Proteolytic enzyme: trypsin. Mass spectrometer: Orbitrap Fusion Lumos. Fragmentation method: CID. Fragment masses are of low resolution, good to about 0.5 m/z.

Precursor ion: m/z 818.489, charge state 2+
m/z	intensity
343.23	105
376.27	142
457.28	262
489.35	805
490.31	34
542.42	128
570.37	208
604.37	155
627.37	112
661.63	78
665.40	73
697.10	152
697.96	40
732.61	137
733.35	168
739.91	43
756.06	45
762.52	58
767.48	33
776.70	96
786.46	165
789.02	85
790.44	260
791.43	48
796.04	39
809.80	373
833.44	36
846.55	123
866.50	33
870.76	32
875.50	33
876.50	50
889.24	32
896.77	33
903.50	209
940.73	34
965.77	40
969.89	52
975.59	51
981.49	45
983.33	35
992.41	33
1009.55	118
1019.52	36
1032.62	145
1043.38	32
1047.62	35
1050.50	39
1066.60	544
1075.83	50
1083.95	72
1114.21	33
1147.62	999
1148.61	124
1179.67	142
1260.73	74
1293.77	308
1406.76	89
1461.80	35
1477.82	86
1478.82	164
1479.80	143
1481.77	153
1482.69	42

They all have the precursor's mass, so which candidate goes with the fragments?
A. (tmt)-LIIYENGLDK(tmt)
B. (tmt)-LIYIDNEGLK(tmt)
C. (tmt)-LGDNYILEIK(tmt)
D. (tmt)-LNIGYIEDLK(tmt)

D - (tmt)-LNIGYIEDLK(tmt). b and y ions matched to peaks: 9 for A, 8 for B, 6 for C and 18 for D.

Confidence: almost certain
Explained peaks: 1147.62 (b8); 489.35 (y2); 1066.60 (y7); 809.80 (prec-H2O^2); 1293.77 (y9); 457.28 (b2); 790.44 (b5); 903.50 (b6); 570.37 (b3); 733.35 (y4); 604.37 (y3); 1032.62 (b7); 1179.67 (y8); 376.27 (y1); 542.42 (a3); 1148.61 (b8 iso1); 846.55 (y5); 1009.55 (y6); 627.37 (b4); 343.23 (b1); 1260.73 (b9); 762.52 (a5); 791.43 (b5 iso1); 490.31 (y2 iso1); 875.50 (a6)